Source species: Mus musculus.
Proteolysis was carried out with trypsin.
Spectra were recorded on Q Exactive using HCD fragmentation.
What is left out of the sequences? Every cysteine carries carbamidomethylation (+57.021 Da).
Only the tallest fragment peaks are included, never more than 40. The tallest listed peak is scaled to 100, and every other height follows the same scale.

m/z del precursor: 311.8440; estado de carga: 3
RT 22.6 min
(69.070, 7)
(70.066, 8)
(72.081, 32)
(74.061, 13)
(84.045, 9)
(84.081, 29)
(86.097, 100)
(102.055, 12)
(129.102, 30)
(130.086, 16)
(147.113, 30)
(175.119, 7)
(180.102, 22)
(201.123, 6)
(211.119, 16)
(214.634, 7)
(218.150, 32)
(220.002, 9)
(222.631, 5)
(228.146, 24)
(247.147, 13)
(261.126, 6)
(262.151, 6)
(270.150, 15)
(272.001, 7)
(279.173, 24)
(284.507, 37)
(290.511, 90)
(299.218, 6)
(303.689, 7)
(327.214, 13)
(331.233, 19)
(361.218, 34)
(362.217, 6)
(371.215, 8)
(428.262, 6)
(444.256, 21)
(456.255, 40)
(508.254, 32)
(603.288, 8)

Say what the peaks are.
72.08	imm. V
74.06	y1 2+
84.05	imm. E-H2O
84.08	imm. K-NH3
86.10	imm. L/I
102.06	imm. E
129.10	y1-H2O
130.09	y1-NH3
147.11	y1
201.12	y2-NH3
211.12	b2-NH3
218.15	y2
228.15	b2
261.13	int. M(+15.99)L
290.51	precursor-CH4SO 3+
299.22	a3
327.21	b3
331.23	y3
428.26	a4
456.26	b4
603.29	b5

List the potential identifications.
ARVEM(+15.99)LAK
Reliability: near certain, 99%

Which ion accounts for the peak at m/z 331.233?
m/z 331.233 is y3: the last 3 residues (LAK), charge 1+.

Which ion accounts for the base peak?
The m/z 86.097 peak is imm. L/I, meaning the immonium ion of leucine or isoleucine.

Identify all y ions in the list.
y1, y2 and y3.